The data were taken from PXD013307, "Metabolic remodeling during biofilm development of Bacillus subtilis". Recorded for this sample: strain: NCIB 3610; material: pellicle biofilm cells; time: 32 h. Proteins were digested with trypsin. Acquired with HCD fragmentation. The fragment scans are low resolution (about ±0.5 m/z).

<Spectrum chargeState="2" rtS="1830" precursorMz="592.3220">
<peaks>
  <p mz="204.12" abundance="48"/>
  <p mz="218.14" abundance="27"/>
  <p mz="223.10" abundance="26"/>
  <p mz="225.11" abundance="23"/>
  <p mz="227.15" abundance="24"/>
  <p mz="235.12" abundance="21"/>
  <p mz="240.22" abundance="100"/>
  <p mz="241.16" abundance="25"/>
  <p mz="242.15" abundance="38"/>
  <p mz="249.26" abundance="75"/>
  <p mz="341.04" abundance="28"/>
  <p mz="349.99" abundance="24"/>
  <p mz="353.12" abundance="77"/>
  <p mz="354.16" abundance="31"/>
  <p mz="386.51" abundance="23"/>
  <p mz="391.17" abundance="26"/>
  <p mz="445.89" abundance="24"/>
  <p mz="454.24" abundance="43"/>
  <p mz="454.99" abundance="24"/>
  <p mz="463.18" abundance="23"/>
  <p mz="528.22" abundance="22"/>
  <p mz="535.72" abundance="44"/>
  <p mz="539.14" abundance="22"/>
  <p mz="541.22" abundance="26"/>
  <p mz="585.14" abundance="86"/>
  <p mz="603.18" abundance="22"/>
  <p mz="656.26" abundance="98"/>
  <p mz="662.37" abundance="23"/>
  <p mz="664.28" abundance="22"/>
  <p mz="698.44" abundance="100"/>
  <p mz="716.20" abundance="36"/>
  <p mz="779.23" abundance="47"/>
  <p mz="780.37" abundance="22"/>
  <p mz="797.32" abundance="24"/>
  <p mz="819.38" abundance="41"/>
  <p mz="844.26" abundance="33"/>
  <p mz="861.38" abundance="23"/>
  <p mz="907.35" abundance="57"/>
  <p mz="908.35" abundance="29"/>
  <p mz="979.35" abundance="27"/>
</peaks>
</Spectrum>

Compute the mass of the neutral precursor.
1182.629 Da, the result of (m/z minus 1.00728) times 2.

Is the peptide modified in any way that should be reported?
No, nothing to report.

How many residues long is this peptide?
10 amino acid residues.

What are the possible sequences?
LYKDEFAIGK (99%)

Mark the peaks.
249.26 a2; 907.35 y8; 204.12 y2; 779.23 y7; 535.72 y9^2; 454.24 y8^2; 908.35 y8 isotope; 780.37 y7 isotope; 664.28 y6